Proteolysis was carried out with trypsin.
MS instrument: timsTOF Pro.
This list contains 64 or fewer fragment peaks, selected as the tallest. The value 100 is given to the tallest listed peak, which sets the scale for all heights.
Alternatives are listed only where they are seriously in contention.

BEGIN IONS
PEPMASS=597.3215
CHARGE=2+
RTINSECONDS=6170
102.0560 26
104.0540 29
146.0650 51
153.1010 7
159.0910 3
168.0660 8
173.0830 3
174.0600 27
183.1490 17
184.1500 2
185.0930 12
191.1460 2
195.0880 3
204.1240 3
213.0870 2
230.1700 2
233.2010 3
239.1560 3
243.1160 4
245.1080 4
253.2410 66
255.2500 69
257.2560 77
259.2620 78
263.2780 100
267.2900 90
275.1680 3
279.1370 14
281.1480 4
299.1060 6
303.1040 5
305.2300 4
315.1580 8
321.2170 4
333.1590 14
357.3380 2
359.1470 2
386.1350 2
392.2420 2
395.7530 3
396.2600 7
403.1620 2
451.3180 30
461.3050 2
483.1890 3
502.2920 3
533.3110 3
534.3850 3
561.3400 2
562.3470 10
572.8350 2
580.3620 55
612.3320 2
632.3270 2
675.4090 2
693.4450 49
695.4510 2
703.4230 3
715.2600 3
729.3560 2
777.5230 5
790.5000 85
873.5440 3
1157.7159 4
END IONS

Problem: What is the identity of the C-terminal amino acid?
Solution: Lysine (K).

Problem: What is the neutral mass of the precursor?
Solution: The expression (m/z − 1.00728) × 2 evaluates to 1192.628 Da.

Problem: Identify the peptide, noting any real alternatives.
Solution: (+42.01)-METPLEK(+304.21)
Certainty: 99%

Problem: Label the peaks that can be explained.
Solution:
  790.5000 y4
  580.3620 y2
  146.0650 a1
  693.4450 y3
  451.3180 y1
  104.0540 Imm-M
  174.0600 b1
  102.0560 Imm-E
  562.3470 y2-H2O
  303.1040 b2
  395.7530 y4++
  483.1890 b4-H2O
  873.5440 y5-H2O
  386.1350 b3-H2O